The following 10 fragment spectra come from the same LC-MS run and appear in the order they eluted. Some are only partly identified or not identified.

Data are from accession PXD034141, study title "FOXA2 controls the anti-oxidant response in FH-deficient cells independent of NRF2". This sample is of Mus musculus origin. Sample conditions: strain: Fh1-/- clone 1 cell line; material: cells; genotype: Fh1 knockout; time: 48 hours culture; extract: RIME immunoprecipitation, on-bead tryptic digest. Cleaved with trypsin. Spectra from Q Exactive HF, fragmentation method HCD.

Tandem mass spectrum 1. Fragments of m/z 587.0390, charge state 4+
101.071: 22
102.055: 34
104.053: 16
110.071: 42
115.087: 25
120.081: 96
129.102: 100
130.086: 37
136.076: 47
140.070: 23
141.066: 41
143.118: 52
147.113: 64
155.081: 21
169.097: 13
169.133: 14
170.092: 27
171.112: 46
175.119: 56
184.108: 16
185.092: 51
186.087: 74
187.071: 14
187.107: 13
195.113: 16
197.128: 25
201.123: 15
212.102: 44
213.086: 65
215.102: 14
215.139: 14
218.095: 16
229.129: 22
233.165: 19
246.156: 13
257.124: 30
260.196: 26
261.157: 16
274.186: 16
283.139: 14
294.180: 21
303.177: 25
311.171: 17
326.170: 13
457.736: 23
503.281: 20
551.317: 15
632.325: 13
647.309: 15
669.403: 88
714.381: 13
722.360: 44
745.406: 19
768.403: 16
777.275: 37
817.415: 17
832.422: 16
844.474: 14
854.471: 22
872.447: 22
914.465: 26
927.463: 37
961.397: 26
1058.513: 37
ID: GGAAVDPDSGLEHSAHVLEK[Glutaryl]GGK, 0.40
Observed mass: 2344.127 Da
Peak assignments:
- 129.102: y1-H2O
- 186.087: b3
- 147.113: y1
- 110.071: imm. H
- 130.086: y1-NH3
- 102.055: imm. E
- 257.124: b4
- 229.129: a4
- 503.281: y4
- 745.406: y6
- 261.157: y3
- 844.474: y7
- 187.107: y2-NH3
- 632.325: y5

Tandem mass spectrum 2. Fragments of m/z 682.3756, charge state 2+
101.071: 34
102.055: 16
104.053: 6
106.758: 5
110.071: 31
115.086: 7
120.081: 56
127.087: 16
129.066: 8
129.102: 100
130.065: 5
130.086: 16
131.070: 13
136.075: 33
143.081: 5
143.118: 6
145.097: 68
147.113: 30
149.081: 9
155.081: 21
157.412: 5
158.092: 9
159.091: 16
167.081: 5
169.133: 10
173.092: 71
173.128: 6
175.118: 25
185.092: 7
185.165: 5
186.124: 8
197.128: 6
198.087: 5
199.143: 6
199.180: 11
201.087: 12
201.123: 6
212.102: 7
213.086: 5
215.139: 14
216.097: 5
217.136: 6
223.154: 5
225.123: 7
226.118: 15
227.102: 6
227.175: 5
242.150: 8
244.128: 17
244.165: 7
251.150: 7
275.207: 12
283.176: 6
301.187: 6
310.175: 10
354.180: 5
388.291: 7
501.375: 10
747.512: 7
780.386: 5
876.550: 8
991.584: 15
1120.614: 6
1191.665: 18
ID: TAAEN[Deamidated]EFVLLKK, 0.99
Observed mass: 1362.737 Da | Order not fixed by the main ion series: T1-A2, F7-V8
Peak assignments:
- 129.102: y1-H2O
- 173.092: b2
- 145.097: a2
- 120.081: imm. F
- 147.113: y1
- 155.081: b2-H2O
- 1191.665: y10
- 244.128: b3
- 130.086: y1-NH3
- 102.055: imm. E
- 991.584: y8
- 226.118: b3-H2O
- 275.207: y2
- 201.087: internal-AE
- 199.180: internal-LL-CO
- 501.375: y4
- 876.550: y7
- 747.512: y6
- 388.291: y3
- 115.086: internal-AA-CO
- 1120.614: y9
- 143.081: internal-AA
- 227.175: internal-LL

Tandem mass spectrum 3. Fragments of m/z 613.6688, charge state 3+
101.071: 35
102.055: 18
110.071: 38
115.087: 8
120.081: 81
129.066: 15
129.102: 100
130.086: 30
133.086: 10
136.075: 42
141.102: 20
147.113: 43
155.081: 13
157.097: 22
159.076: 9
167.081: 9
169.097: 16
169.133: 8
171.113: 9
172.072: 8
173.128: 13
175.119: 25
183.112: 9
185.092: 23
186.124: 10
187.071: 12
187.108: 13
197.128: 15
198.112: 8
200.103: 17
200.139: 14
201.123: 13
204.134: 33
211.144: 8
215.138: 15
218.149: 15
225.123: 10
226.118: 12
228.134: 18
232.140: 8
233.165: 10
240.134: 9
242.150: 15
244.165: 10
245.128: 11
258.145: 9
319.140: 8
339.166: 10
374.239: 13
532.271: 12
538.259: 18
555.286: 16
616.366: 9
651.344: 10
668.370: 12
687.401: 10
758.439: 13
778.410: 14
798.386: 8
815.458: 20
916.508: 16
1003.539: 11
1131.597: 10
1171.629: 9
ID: GAAQNIIPASTGAAK[Glutaryl]AVGK, 0.90
Observed mass: 1837.985 Da | Order not fixed by the main ion series: G1-A2, Q4-I6, P8-A9, A16-V17
Peak assignments:
- 129.102: y1-H2O
- 147.113: y1
- 101.071: a2
- 204.134: y2
- 130.086: y1-NH3
- 815.458: y8
- 228.134: internal-AVG
- 538.259: b6-NH3
- 200.103: b3
- 916.508: y9
- 555.286: b6
- 129.066: b2
- 374.239: y4
- 187.108: y2-NH3
- 758.439: y7
- 668.370: b7
- 1003.539: y10
- 186.124: y2-H2O
- 651.344: b7-NH3
- 687.401: y6
- 616.366: y5
- 1171.629: y12

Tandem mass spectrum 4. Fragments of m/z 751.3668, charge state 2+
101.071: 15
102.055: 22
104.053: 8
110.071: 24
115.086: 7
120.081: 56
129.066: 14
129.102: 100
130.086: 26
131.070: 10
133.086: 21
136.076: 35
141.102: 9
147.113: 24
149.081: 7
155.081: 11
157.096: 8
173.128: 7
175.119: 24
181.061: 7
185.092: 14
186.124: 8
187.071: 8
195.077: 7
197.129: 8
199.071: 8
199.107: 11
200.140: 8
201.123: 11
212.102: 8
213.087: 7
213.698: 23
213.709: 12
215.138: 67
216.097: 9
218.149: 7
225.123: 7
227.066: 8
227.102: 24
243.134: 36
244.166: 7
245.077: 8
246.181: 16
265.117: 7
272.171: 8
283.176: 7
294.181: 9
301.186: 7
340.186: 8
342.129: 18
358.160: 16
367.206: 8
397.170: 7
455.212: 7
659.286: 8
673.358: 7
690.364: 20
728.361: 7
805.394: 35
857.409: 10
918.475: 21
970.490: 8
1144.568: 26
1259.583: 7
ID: IEDPEIN[Deamidated]SIEDVK, 0.99
Observed mass: 1500.719 Da | Order not fixed by the main ion series: I1-E2, S8-D11
Peak assignments:
- 129.102: y1-H2O
- 215.138: a2
- 243.134: b2
- 805.394: y7
- 1144.568: y10
- 130.086: y1-NH3
- 147.113: y1
- 102.055: imm. E
- 918.475: y8
- 690.364: y6
- 342.129: internal-EDP
- 246.181: y2
- 358.160: b3
- 340.186: internal-PEI
- 455.212: b4
- 225.123: b2-H2O

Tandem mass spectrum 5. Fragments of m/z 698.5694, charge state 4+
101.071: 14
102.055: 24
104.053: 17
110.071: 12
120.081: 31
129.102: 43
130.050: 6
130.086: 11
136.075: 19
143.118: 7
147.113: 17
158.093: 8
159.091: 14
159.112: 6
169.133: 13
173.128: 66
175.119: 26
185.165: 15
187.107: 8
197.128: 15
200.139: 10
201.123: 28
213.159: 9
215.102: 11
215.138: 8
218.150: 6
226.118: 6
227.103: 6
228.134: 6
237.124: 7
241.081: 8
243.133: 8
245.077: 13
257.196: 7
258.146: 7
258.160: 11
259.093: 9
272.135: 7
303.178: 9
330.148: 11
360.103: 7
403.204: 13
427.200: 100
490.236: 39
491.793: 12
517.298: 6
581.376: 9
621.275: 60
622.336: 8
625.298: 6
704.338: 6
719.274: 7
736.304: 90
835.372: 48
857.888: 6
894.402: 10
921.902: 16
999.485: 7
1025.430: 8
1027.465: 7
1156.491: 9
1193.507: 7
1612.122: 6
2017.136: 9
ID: KKQPVWVDEDDEDEEIVDMSNNR picked at isotope +1, 0.90
Observed mass: 2790.248 Da (M+1 peak) | Order not fixed by the main ion series: Q3-V5, W6-E15
Peak assignments:
- 736.304: y6
- 621.275: y5
- 835.372: y7
- 129.102: b2 2+
- 490.236: y4
- 175.119: y1
- 102.055: imm. E
- 104.053: imm. M
- 921.902: b15 2+
- 101.071: imm. Q
- 159.091: imm. W
- 403.204: y3
- 581.376: b5
- 158.093: y1-NH3
- 257.196: b2
- 272.135: y2-NH3
- 719.274: y6-NH3
- 360.103: internal-DED

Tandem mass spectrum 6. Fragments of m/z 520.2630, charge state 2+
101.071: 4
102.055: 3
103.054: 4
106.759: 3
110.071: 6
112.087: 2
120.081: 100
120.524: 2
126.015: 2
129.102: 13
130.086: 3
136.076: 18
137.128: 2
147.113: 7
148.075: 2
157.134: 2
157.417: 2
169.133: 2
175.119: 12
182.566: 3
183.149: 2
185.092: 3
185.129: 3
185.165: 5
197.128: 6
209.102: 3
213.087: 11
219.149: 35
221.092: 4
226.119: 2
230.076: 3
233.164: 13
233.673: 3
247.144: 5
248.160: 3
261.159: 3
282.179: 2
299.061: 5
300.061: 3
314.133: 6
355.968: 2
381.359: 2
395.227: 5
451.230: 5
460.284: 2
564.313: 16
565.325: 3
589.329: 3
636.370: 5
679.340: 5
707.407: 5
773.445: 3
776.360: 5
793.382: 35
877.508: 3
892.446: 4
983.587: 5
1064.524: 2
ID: FVNDIFER, 0.99
Observed mass: 1038.511 Da | Order not fixed by the main ion series: F6-E7
Peak assignments:
- 120.081: imm. F
- 219.149: a2
- 793.382: y6
- 564.313: y4
- 233.164: internal-IF-CO
- 175.119: y1
- 451.230: y3
- 247.144: b2
- 776.360: y6-NH3
- 679.340: y5
- 892.446: y7
- 102.055: imm. E
- 230.076: internal-ND
- 261.159: internal-IF
- 112.087: imm. R-NH3

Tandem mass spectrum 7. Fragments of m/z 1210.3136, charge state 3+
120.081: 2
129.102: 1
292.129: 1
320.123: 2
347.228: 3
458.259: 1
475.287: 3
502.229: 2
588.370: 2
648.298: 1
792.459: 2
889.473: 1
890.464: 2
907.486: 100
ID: VNPC[Carbamidomethyl]IGGVILFHETLYQKADDGRPFPQVIKSK picked at isotope +2, 0.55
Observed mass: 3627.919 Da (M+2 peak)
Peak assignments:
- 907.486: b16 2+
- 120.081: imm. F
- 129.102: y1-H2O
- 292.129: internal-YQ

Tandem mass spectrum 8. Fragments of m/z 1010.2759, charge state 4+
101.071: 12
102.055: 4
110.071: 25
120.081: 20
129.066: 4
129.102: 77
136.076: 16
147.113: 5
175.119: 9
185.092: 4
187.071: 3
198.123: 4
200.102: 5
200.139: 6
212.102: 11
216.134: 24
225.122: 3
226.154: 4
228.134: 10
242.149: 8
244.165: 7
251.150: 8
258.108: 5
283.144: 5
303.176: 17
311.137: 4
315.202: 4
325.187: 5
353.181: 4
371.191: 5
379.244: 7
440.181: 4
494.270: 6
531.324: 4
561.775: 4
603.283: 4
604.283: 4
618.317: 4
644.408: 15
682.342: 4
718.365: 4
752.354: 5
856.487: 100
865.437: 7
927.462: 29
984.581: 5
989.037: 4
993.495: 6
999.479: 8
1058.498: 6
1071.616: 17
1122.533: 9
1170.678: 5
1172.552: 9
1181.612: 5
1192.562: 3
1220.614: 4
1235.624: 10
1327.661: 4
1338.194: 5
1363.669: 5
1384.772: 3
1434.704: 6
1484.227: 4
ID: KLHDEEIQELQAQ[Deamidated]IQEQHVQIDVDVSKPDLTAALR, 0.45; or KLHDEEIQELQAQIQEQHVQIDVDVSKPDLTAALR picked at isotope +1, 0.25; or KLHDEEIQELQAQIQ[Deamidated]EQHVQIDVDVSKPDLTAALR, 0.10; or KLHDEEIQELQAQIQEQ[Deamidated]HVQIDVDVSKPDLTAALR, 0.10
Observed mass: 4037.074 Da
Peak assignments under the best match:
- 856.487: y8
- 110.071: imm. H
- 216.134: internal-SK
- 1071.616: y10
- 644.408: y6
- 101.071: imm. Q
- 1235.624: b10
- 228.134: internal-VQ
- 175.119: y1
- 1122.533: b9
- 251.150: internal-LH
- 242.149: internal-IQ
- 379.244: b3
- 865.437: b7
- 494.270: b4
- 200.139: internal-VQ-CO
- 993.495: b8
- 1434.704: b12
- 1338.194: y24 2+
- 200.102: internal-QA
- 1363.669: b11
- 258.108: internal-QE
- 1181.612: y21 2+
- 1170.678: y11
- 371.191: internal-EIQ
- 984.581: y9
- 752.354: b6
- 561.775: b9 2+
- 353.181: internal-EIQ-H2O
- 1484.227: b25 2+
- 226.154: internal-KP
- 531.324: y5
- 989.037: y18 2+
- 102.055: imm. E
- 1220.614: y32 3+
- 198.123: internal-SK-H2O
- 1327.661: b22 2+
- 315.202: internal-VSK
- 618.317: b10 2+
- 682.342: b11 2+
- 1384.772: y13

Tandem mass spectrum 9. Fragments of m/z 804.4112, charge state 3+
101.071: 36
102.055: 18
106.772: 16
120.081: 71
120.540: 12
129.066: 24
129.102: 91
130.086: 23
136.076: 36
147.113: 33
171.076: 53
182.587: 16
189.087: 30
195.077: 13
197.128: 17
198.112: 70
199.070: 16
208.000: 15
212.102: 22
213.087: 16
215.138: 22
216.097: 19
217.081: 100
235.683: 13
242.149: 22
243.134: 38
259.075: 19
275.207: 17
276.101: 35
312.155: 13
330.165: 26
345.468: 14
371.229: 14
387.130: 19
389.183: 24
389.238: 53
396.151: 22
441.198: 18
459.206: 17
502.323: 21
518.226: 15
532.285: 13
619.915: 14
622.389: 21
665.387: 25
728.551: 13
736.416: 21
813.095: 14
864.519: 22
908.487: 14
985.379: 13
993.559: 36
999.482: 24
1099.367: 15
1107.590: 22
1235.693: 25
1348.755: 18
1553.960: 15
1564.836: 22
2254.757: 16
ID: TDLEM[Oxidation]QIESLKEELAYLK[Glutaryl]K, 0.85
Observed mass: 2410.212 Da | Order not fixed by the main ion series: T1-D2, M5-I7, E8-S9, E12-L14
Peak assignments:
- 217.081: b2
- 129.102: y1-H2O
- 389.238: y2
- 101.071: imm. Q
- 136.076: imm. Y
- 147.113: y1
- 189.087: a2
- 330.165: b3
- 1235.693: y9
- 665.387: y4
- 389.183: internal-M[Oxidation]QI
- 130.086: y1-NH3
- 1107.590: y8
- 1564.836: y12
- 736.416: y5
- 502.323: y3
- 102.055: imm. E
- 441.198: b4-H2O
- 1348.755: y10
- 459.206: b4
- 199.070: b2-H2O
- 518.226: internal-LEM[Oxidation]Q
- 371.229: y2-H2O
- 312.155: b3-H2O

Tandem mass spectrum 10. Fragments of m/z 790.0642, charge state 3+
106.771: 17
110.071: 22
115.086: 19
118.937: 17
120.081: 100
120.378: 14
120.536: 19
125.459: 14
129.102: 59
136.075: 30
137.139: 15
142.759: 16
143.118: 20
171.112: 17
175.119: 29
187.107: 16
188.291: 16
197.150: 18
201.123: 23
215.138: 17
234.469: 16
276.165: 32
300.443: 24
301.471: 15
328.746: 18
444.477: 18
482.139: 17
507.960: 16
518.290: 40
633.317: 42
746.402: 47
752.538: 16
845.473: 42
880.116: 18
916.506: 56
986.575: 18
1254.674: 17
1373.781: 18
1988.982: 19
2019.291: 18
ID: DSGILGLAM[Oxidation]DDFSIAVLDIETR picked at isotope +1, 0.90
Observed mass: 2367.171 Da (M+1 peak) | Order not fixed by the main ion series: D1-I14, I19-E20
Peak assignments:
- 120.081: imm. F
- 916.506: y8
- 746.402: y6
- 633.317: y5
- 845.473: y7
- 518.290: y4
- 276.165: y2
- 175.119: y1